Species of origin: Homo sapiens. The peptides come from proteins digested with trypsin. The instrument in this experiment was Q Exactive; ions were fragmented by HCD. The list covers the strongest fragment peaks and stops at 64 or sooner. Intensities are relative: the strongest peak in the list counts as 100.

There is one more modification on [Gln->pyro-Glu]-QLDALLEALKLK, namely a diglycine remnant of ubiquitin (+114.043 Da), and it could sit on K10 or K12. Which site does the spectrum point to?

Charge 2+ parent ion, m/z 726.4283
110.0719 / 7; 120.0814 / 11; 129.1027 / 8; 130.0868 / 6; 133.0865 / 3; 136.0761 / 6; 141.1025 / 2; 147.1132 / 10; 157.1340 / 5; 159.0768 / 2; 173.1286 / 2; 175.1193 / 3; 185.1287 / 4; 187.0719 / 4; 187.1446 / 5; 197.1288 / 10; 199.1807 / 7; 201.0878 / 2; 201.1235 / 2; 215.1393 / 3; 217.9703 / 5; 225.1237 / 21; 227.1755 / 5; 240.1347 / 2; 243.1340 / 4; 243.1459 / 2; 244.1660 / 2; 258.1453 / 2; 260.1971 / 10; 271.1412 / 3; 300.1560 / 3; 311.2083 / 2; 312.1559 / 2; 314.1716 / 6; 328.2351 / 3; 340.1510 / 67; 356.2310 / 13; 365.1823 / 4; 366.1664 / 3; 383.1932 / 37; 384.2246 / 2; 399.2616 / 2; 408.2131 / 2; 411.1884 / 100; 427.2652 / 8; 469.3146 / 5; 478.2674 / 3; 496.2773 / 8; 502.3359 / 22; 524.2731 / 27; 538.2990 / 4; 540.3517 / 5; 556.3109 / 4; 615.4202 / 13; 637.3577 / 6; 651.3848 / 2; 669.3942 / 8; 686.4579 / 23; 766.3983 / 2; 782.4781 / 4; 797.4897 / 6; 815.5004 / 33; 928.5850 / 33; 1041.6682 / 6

The modification must be on K10, not on K12, to fit y1 at 147.1132 and y2 at 260.1971. K10 carries the modification: [Gln->pyro-Glu]-QLDALLEALK[GG]LK.

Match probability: 0.99
Annotation:
* 147.1132 = y1
* 260.1971 = y2
* 502.3359 = y3
* 615.4202 = y4
* 686.4579 = y5
* 815.5004 = y6
* 928.5850 = y7
* 1041.6682 = y8
* 225.1237 = b2
* 340.1510 = b3
* 411.1884 = b4
* 524.2731 = b5
* 637.3577 = b6
* 766.3983 = b7
* 129.1027 = y1-H2O
* 130.0868 = y1-NH3
* 797.4897 = y6-H2O
* 197.1288 = a2
* 312.1559 = a3
* 383.1932 = a4
* 496.2773 = a5
* 157.1340 = int AL-CO
* 159.0768 = int DA-CO
* 185.1287 = int AL
* 187.0719 = int DA
* 199.1807 = int LL-CO
* 201.0878 = int EA
* 215.1393 = int LE-CO
* 227.1755 = int LL
* 243.1340 = int LE
* 300.1560 = int LDA
* 314.1716 = int LEA
* 328.2351 = int LK[GG]-CO
* 356.2310 = int LK[GG]
* 427.2652 = int ALK[GG]
* 469.3146 = int LK[GG]L
* 540.3517 = int ALK[GG]L
* 556.3109 = int EALK[GG]